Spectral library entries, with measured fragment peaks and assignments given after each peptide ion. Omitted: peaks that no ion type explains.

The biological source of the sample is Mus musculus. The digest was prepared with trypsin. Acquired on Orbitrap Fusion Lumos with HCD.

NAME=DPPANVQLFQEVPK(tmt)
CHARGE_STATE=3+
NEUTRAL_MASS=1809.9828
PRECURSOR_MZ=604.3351
# m/z | intensidad | asignación
120.081 | 20 | F immonium
185.092 | 5 | a2
213.087 | 3 | b2
230.170 | 11 | whole tag
237.168 | 10 | y2++
240.098 | 2 | internal-QE-H2O
258.108 | 5 | internal-QE
266.150 | 2 | internal-PPA
276.134 | 5 | internal-FQ
283.140 | 4 | internal-PAN
310.140 | 2 | b3
376.276 | 23 | y1
380.193 | 5 | internal-PPAN
381.177 | 2 | b4
382.209 | 3 | internal-PANV
405.177 | 2 | internal-FQE
473.329 | 100 | y2
479.261 | 7 | internal-PPANV
495.220 | 5 | b5
510.267 | 3 | internal-PANVQ
572.397 | 5 | y3
594.288 | 8 | b6
607.320 | 4 | internal-PPANVQ
623.351 | 2 | internal-PANVQL
701.439 | 5 | y4
705.320 | 3 | b7-NH3
722.347 | 14 | b7
812.471 | 2 | y5-NH3
818.404 | 4 | b8-NH3
829.498 | 2 | y5
835.430 | 24 | b8
982.498 | 10 | b9
1110.558 | 2 | b10
Assignment confidence: very strong, 99%

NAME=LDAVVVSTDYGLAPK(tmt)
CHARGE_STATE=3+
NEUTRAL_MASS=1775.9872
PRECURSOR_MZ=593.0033
# m/z | intensidad | asignación
136.076 | 10 | Y immonium
143.118 | 4 | internal-AV-CO
171.113 | 3 | internal-AV
171.149 | 3 | internal-VV-CO
199.144 | 3 | internal-VV
201.123 | 4 | a2
229.118 | 17 | b2
230.170 | 10 | whole tag
237.168 | 23 | y2++
270.181 | 3 | internal-AVV
286.103 | 3 | internal-STD-H2O
286.140 | 6 | internal-DAV
300.155 | 17 | b3
304.114 | 2 | internal-STD
336.119 | 3 | internal-DYG
371.229 | 6 | a4
376.276 | 33 | y1
385.208 | 7 | internal-DAVV
399.224 | 10 | b4
403.182 | 2 | internal-VSTD
470.297 | 3 | a5
473.328 | 100 | y2
498.292 | 7 | b5
544.365 | 16 | y3
597.361 | 2 | b6
657.449 | 2 | y4
714.471 | 6 | y5
877.533 | 2 | y6
Assignment confidence: very strong, 99%